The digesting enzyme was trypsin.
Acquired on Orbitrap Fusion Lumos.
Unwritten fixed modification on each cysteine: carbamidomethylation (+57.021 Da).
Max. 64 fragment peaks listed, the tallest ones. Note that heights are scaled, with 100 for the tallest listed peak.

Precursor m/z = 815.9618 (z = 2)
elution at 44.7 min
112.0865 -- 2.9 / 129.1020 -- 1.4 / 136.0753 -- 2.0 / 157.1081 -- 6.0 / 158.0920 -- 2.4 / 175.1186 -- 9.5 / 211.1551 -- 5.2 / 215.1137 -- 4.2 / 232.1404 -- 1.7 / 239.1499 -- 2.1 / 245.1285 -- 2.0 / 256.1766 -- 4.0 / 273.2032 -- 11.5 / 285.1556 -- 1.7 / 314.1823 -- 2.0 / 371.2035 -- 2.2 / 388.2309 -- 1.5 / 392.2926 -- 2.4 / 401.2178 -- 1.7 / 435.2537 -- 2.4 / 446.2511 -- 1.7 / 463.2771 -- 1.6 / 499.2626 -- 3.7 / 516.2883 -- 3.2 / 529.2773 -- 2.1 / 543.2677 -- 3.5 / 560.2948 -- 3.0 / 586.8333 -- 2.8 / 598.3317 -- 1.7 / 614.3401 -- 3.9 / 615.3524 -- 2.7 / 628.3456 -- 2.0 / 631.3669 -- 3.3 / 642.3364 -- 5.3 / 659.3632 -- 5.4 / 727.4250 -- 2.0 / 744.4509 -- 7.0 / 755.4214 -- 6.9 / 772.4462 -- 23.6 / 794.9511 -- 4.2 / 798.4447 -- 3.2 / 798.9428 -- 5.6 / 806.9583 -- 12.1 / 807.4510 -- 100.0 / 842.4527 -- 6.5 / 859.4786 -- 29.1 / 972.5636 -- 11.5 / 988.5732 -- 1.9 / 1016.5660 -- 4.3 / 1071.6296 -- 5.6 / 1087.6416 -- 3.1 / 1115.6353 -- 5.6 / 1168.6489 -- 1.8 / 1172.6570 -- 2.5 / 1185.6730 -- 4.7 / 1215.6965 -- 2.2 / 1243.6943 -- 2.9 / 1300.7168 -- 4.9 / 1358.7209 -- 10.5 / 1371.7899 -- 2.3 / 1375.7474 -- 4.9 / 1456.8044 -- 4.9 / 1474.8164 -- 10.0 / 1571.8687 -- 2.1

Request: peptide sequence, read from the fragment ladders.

The precursor at m/z 815.9618 with charge 2+ has a neutral mass of 1629.909 Da.

Here is the y series, read from the C-terminus and starting from water plus a proton (19.018):
y1 175.1186: +156.1008 = R
y2 232.1404: +57.0218 = G
y? 388.2309: +156.0905 = a mass that would fit R, or G + V
y? 516.2883: +128.0574 = a mass that would fit Q, or A + G
y? 615.3524: +99.0641 = V
y? 859.4786: +244.1262 = a mass that would fit F + P, or L/I + M
y? 972.5636: +113.0850 = L/I
y? 1071.6296: +99.0660 = V
y? 1185.6730: +114.0434 = N
y? 1375.7474: +190.0744 = W(+3.99)
y? 1474.8164: +99.0690 = V
What is left from the last y ion to MH+: 156.10 = R

b-ion series, N-terminus onward, starting at 1.007 (a proton):
b2 256.1766: +255.1693 = a mass that would fit R + V
b3 446.2511: +190.0745 = W(+3.99)
b4 560.2948: +114.0437 = N
b5 659.3632: +99.0684 = V
b6 772.4462: +113.0830 = L/I
b8 1016.5660: +244.1198 = a mass that would fit F + P, or L/I + M
b9 1115.6353: +99.0693 = V
b10 1172.6570: +57.0217 = G
b11 1243.6943: +71.0373 = A
b12 1300.7168: +57.0225 = G
b? 1456.8044: +156.0876 = a mass that would fit R, or G + V
From the last b ion to the whole peptide (MH+ - H2O): 156.10 = R

From b 1300.7168, y 232.1404 and the neutral mass: 99.07 = V

These singly charged ions give only part of the sequence: RVW(+3.99)NVL[gap 244.1198]VGAGVGR. Read L as L or I.

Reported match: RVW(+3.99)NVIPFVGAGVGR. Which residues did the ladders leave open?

PF accounts for the 244.1198 gap (calc. 244.121).
Calculated mass 1629.910 Da; observed 1629.909 Da.

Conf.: high, 90%
Ions assigned:
807.45 p-NH3++
859.48 y(9)+
772.45 b(6)+
806.96 p-H2O++
972.56 y(10)+
1358.72 y(13)-NH3+
1474.82 y(14)+
175.12 y(1)+
744.45 a(6)+
755.42 b(6)-NH3+
842.45 y(9)-NH3+
157.11 y(1)-H2O+
1071.63 y(11)+
1115.64 b(9)+
659.36 b(5)+
642.34 b(5)-NH3+
1300.72 b(12)+
1456.80 b(14)+
1375.75 y(13)+
1185.67 y(12)+
1016.57 b(8)+
215.11 y(2)-NH3+
256.18 b(2)+
499.26 y(6)-NH3+
543.27 b(4)-NH3+
631.37 a(5)+
516.29 y(6)+
1087.64 a(9)+
560.29 b(4)+
112.09 R-NH3 immonium
1243.69 b(11)+
586.83 b(10)++
615.35 y(7)+
1172.66 b(10)+
158.09 y(1)-NH3+
435.25 b(7)++
1215.70 a(11)+
371.20 y(4)-NH3+
239.15 b(2)-NH3+
529.28 PFVGAG internal
245.13 PF internal
314.18 y(3)-NH3+
988.57 a(8)+
1168.65 y(12)-NH3+
446.25 b(3)+
285.16 VGAG internal
232.14 y(2)+
598.33 y(7)-NH3+
401.22 PFVG internal
388.23 y(4)+